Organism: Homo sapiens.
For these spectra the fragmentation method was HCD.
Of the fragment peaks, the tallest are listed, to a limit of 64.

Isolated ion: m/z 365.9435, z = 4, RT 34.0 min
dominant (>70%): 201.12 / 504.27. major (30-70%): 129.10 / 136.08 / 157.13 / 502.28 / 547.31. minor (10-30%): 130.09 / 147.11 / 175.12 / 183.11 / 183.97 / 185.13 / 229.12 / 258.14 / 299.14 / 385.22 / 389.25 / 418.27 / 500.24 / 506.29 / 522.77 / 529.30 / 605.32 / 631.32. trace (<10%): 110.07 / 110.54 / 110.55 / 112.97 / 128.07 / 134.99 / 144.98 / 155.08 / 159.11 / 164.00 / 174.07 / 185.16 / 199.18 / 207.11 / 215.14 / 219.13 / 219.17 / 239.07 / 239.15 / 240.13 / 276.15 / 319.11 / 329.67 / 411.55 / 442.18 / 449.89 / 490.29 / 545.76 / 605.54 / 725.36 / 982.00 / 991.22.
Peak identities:
129.10	y1-H2O
130.09	y1-NH3
147.11	y1
389.25	y3
258.14	y2-H2O
276.15	y2
Peptide: (+42.01)-NFLDIGQEIIEK
Posterior probability: 0.90
Other candidates: n/a
Elemental formula: C66H105N15O22 | Mass error: -7.5 ppm | Explained intensity: 13% | Cleavages seen: 3 of 11 | Measured neutral mass: 1459.745 Da | Residues whose order the peaks leave open: N1-I9